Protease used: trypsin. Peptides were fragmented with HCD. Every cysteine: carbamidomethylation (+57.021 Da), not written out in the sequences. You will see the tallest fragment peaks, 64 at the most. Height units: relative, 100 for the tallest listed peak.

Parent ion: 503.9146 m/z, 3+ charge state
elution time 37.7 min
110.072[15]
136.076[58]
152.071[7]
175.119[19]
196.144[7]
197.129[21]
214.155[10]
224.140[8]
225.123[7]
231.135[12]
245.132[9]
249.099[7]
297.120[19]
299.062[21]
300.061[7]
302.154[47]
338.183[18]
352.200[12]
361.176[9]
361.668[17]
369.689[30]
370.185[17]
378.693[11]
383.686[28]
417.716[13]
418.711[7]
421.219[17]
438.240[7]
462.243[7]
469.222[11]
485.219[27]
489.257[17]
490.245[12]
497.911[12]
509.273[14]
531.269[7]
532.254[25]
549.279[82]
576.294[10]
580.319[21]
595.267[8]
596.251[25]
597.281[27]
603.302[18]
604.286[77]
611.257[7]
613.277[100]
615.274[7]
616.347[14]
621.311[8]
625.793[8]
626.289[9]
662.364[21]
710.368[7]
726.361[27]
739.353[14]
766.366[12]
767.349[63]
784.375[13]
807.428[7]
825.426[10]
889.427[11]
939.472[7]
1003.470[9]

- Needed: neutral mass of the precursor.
  1508.722 Da = 3 × (m/z − 1.00728).

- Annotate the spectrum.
  immonium H (110.072) | immonium Y (136.076) | y1 (175.119) | a2 (214.155) | b2-H2O (224.140) | b2-NH3 (225.123) | b4-H2O^2 (245.132) | b5-H2O^2 (302.154) | y2 (338.183) | b3-H2O (352.200) | b6-H2O^2 (383.686) | y3-CH4SO (421.219) | y3 (485.219) | b4-H2O (489.257) | b4-NH3 (490.245) | precursor-H2O^3 (497.911) | y4-CH4SO (549.279) | y4-H2O (595.267) | y4-NH3 (596.251) | b5-H2O (603.302) | b5-NH3 (604.286) | y4 (613.277) | b5 (621.311) | y9-NH3^2 (626.289) | y5-CH4SO (662.364) | y5 (726.361) | b6-H2O (766.366) | b6-NH3 (767.349) | b6 (784.375) | y6-CH4SO (825.426) | y6 (889.427) | y7-CH4SO (939.472) | y7 (1003.470)

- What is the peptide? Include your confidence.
  QLQHNYIQM[+15.9949]YR
Assignment confidence: 0.99

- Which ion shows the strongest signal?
  The peak at m/z 613.277 is y4: the last 4 residues (QMYR), charge 1+.

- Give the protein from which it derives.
  Leucine zipper putative tumor suppressor 2 (LZTS2, Q9BRK4), residues 616 to 626.

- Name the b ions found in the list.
  b5 and b6.

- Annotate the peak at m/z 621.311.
  That peak, m/z 621.311, is b5: the first 5 residues (QLQHN), charge 1+.